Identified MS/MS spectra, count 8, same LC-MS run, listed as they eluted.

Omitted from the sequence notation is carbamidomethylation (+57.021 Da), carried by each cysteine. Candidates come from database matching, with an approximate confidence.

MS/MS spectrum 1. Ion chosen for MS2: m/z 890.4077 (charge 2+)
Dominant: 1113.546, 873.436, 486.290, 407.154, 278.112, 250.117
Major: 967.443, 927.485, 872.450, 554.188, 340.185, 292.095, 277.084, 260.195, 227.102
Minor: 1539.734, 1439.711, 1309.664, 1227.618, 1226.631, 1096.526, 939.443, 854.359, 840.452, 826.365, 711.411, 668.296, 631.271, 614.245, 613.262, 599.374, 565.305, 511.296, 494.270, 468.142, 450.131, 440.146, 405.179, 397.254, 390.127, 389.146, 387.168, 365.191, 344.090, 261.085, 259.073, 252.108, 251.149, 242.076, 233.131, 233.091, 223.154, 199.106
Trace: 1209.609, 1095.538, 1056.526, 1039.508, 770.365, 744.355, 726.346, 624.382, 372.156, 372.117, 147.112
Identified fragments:
147.112	y1
223.154	HI-CO internal
250.117	a2
251.149	HI internal
252.108	NH internal
259.073	EM[Oxidation]-H2O internal
260.195	y2
261.085	b2-NH3
277.084	EM[Oxidation] internal
278.112	b2
365.191	INH internal
389.146	b3-H2O
390.127	b3-NH3
397.254	y3
407.154	b3
440.146	YEM[Oxidation] internal
494.270	y4-NH3
511.296	y4
554.188	b4
624.382	y5
711.411	y6
840.452	y7
927.485	y8
1039.508	y9-NH3
1056.526	y9
1095.538	y10-H2O
1096.526	y10-NH3
1113.546	y10
1209.609	y11-NH3
1226.631	y11
1309.664	y12-CH4SO
Ranking:
* NYEM[Oxidation]IGESESINHIK (prob. 0.99)

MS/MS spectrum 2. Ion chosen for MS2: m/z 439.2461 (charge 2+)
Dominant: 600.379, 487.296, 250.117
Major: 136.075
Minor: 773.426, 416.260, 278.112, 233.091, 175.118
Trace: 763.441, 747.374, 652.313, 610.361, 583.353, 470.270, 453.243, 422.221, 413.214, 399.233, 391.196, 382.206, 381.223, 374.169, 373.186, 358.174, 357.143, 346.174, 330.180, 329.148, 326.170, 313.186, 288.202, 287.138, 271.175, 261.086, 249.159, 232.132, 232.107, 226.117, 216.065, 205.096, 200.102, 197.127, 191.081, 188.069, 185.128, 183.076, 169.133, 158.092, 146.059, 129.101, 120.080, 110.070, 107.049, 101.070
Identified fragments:
101.070	imm. Q
136.075	imm. Y
158.092	y1-NH3
175.118	y1
185.128	IA internal
200.102	AQ internal
250.117	a2
261.086	b2-NH3
271.175	y2-NH3
278.112	b2
288.202	y2
313.186	IAQ internal
373.186	b3-H2O
374.169	b3-NH3
391.196	b3
399.233	y3-NH3
416.260	y3
470.270	y4-NH3
487.296	y4
583.353	y5-NH3
600.379	y5
763.441	y6
Ranking:
* NYIAQLR (prob. 0.99)

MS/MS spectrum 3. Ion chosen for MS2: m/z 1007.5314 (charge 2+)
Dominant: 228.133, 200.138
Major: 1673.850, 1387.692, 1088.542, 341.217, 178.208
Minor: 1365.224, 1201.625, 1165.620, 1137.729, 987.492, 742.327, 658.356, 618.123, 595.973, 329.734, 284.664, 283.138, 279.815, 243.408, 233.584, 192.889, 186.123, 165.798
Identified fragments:
186.123	GK internal
200.138	a2
228.133	b2
341.217	b3
658.356	y6
987.492	y9
1088.542	y10
1201.625	y11
1387.692	y13
1673.850	y16
Ranking:
* NLLTGKGEITSQNHGFAVK (prob. 0.90)

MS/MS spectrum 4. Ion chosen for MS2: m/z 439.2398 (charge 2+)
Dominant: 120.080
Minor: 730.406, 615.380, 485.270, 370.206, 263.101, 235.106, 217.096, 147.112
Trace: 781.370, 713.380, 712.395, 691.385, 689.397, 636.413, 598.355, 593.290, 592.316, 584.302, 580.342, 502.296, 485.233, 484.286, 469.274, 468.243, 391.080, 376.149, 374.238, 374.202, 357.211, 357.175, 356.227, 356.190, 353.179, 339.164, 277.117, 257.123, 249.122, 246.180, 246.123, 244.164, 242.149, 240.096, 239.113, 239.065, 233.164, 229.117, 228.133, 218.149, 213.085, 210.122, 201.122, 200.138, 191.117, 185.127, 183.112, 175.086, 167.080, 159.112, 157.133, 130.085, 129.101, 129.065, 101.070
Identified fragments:
101.070	imm. Q
120.080	imm. F
129.101	y1-H2O
130.085	y1-NH3
147.112	y1
200.138	QV-CO internal
201.122	DL-CO internal
228.133	QV internal
229.117	DL internal
235.106	a2
242.149	LQ internal
246.180	y2
257.123	QQ internal
263.101	b2
356.190	QQV internal
356.227	y3-H2O
357.175	DLQ internal
357.211	y3-NH3
370.206	LQQ internal
374.238	y3
469.274	LQQV internal
484.286	y4-H2O
485.233	DLQQ internal
485.270	y4-NH3
502.296	y4
598.355	y5-NH3
615.380	y5
712.395	y6-H2O
713.380	y6-NH3
730.406	y6
Ranking:
* FDLQQVK (prob. 0.99)

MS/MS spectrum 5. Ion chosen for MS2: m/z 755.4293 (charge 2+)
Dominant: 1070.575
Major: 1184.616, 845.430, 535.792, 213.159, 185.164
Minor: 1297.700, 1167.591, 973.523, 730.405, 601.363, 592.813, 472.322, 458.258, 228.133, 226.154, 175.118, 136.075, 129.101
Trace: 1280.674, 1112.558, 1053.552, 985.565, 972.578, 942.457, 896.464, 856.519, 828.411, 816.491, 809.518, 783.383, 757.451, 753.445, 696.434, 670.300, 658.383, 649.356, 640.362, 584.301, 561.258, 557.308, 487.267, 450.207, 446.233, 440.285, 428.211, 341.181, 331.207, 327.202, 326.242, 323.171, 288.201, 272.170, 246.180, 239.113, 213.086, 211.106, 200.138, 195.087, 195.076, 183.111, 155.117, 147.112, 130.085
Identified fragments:
175.118	y1
185.164	a2
200.138	IN-CO internal
213.159	b2
226.154	PK internal
228.133	IN internal
288.201	y2
326.242	b3
327.202	VIN internal
341.181	PKD internal
440.285	b4
472.322	y4
487.267	y8^2+
535.792	y9^2+
584.301	y10-NH3^2+
592.813	y10^2+
601.363	y5
649.356	y11^2+
670.300	PKDEEA internal
730.405	y6
828.411	y7-NH3
845.430	y7
973.523	y8
1053.552	y9-NH3
1070.575	y9
1167.591	y10-NH3
1184.616	y10
1280.674	y11-NH3
1297.700	y11
Ranking:
* LVINPKDEEALIR (prob. 0.99)

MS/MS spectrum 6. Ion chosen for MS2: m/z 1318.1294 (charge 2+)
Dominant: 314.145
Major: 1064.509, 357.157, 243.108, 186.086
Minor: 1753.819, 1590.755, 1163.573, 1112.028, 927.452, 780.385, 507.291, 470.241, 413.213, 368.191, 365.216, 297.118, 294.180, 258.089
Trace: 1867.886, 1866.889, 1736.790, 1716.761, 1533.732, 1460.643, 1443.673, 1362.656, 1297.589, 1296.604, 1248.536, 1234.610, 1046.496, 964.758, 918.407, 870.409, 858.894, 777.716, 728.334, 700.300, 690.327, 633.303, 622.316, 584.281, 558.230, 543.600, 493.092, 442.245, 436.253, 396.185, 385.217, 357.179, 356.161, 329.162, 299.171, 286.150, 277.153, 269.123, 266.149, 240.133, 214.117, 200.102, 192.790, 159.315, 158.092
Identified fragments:
158.092	a2
186.086	b2
200.102	QA internal
214.117	AAA internal
243.108	b3
258.089	PC internal
277.153	y2-NH3
286.150	a4
294.180	y2
297.118	b4-NH3
299.171	QAV internal
314.145	b4
357.157	VPC internal
365.216	y3
385.217	a5
396.185	b5-NH3
413.213	b5
436.253	y4
470.241	PCVL internal
507.291	y5
622.316	y6
633.303	PCVLY internal
690.327	PCVLYG internal
780.385	y8
927.452	y9
1046.496	y10-H2O
1064.509	y10
1112.028	y21^2+
1163.573	y11
1234.610	y12
1533.732	y15
1590.755	y16
1736.790	y17-NH3
1753.819	y17
1866.889	y18
1867.886	y18 isotope
Ranking:
* NAGAVPCVLYGGNQAVHFSADAAAFK (prob. 0.99)

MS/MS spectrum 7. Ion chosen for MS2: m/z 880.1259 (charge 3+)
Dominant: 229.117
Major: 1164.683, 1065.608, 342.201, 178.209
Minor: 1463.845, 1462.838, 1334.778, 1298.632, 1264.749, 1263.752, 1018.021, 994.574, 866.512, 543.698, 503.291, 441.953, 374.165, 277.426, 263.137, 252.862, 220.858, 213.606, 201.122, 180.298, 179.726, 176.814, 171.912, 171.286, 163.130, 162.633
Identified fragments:
201.122	a2
229.117	b2
263.137	VY internal
342.201	b3
503.291	y5
866.512	y8
994.574	y9
1018.021	y20^2+
1065.608	y10
1164.683	y11
1263.752	y12
1264.749	y12 isotope
1334.778	y13
1462.838	y15
1463.845	y15 isotope
Ranking:
* VELVYEGEQEGAAVVAQHLIGSAIR (prob. 0.90)

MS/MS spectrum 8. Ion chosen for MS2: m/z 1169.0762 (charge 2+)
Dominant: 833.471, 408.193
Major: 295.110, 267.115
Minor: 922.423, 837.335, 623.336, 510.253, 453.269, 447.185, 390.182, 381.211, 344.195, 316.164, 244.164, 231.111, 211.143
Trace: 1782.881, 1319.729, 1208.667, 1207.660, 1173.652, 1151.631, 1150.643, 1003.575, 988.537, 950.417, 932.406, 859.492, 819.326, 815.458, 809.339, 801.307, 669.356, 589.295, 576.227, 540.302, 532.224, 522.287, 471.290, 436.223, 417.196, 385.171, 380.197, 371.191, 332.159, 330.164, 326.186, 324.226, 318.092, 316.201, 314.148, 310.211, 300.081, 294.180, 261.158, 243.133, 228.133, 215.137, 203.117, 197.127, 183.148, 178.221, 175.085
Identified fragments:
183.148	IP-CO internal
211.143	IP internal
215.137	IE-CO internal
231.111	b2-CH4SO
243.133	IE internal
261.158	FI internal
267.115	a2
294.180	y2
295.110	b2
314.148	FPS-H2O internal
324.226	IPI internal
330.164	IES internal
332.159	FPS internal
344.195	b3-CH4SO
380.197	a3
381.211	y3
390.182	b3-H2O
408.193	b3
447.185	PSFD internal
453.269	PIIE internal
510.253	y4
540.302	PIIES internal
576.227	PSFDE internal
623.336	y5
815.458	y7-H2O
833.471	y7
1003.575	y9
1150.643	y10
1207.660	y11
1208.667	y11 isotope
1782.881	y16
Ranking:
* M[Oxidation]FIFPSFDEGFGIPIIESFK (prob. 0.99)

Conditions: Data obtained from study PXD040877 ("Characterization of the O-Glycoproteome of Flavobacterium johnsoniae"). Sampled organism(s): Flavobacterium johnsoniae UW101. Conditions of this sample: strain: UW101; material: soluble fraction; extract: SDS-PAGE gel bands, trypsin digest. enzyme=trypsin. The mass spectrometer was Orbitrap Fusion Lumos.